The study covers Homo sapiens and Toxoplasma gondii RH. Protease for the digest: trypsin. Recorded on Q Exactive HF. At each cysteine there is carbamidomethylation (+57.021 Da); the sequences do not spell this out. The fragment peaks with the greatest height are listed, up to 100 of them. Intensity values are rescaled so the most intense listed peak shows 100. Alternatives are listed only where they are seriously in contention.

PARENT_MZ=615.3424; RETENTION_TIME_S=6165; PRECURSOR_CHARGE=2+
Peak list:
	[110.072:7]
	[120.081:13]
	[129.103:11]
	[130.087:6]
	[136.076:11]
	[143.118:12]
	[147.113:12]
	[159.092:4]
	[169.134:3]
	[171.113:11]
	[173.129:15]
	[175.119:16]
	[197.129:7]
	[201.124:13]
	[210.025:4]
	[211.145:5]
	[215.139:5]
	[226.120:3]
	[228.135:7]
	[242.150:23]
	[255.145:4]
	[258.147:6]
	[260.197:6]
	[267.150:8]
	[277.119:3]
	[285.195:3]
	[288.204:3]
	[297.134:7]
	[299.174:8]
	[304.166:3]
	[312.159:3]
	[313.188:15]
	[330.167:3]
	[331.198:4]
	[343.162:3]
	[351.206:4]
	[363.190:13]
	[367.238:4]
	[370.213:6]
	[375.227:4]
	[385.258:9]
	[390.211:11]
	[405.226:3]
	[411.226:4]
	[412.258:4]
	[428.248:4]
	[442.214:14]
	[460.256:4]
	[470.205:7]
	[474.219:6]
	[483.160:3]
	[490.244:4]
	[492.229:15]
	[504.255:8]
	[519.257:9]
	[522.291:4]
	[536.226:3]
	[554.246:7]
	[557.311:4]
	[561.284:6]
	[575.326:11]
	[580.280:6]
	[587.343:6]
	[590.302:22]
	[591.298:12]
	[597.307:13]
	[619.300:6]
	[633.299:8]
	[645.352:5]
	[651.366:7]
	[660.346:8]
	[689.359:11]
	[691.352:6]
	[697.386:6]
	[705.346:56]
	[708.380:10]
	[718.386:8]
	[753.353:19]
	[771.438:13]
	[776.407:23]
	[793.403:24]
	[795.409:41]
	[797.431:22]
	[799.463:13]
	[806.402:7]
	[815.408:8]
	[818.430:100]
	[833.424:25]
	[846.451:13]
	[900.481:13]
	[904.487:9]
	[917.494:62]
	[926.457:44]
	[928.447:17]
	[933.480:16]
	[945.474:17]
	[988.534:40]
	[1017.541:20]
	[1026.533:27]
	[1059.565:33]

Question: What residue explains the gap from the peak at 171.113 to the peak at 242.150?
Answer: Observed 71.037, residue mass 71.037, matched to alanine (A).

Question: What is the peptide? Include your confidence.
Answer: GLAAVLNVESEK (confidence 0.99)

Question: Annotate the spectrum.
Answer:
- 129.103: y1-H2O
- 130.087: y1-NH3
- 143.118: a2
- 147.113: y1
- 171.113: b2
- 242.150: b3
- 258.147: y2-H2O
- 285.195: a4
- 313.188: b4
- 343.162: internal NVE
- 363.190: y3
- 412.258: b5
- 474.219: y4-H2O
- 492.229: y4
- 591.298: y5
- 705.346: y6
- 818.430: y7
- 900.481: y8-NH3
- 917.494: y8
- 988.534: y9
- 1059.565: y10

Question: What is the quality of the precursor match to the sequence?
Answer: The mass error is +3.2 ppm, as the calculated m/z is 615.3404.

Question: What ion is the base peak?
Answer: m/z 818.430 corresponds to y7, i.e. the last 7 residues (LNVESEK), charge 1+.

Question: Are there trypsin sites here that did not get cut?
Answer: None were missed.